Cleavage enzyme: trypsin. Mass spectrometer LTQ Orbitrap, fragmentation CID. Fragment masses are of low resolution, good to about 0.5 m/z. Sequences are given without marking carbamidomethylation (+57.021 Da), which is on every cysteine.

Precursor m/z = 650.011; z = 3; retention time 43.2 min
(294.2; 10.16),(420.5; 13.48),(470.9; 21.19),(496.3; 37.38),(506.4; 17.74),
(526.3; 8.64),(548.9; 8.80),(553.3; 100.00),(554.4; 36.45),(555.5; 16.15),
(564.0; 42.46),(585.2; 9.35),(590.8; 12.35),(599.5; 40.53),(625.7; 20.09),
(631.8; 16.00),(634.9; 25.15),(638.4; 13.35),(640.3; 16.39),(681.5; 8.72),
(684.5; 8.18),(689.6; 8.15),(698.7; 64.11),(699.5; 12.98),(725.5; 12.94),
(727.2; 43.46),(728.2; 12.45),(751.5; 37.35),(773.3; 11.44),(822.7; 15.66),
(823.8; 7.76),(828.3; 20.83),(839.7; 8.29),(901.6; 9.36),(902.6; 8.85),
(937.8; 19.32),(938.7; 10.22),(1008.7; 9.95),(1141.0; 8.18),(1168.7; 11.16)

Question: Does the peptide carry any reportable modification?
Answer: None to report.

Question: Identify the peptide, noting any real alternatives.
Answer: VQKPAPAFTADAVVGSDFK
Reliability: firm, 99%

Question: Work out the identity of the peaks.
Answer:
- 294.2: y2
- 420.5: b8^2
- 470.9: b9^2
- 496.3: y4
- 506.4: b10^2 or b5-18
- 553.3: y5
- 554.4: y5+i
- 564.0: b11^2
- 599.5: b12^2
- 689.6: b14-18^2
- 698.7: b14^2
- 727.2: b15^2
- 751.5: y7
- 822.7: y8
- 823.8: y8+i
- 828.3: b17^2
- 839.7: b8
- 901.6: b18^2
- 1008.7: y10

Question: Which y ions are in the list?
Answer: y2, y4, y5, y7, y8 and y10.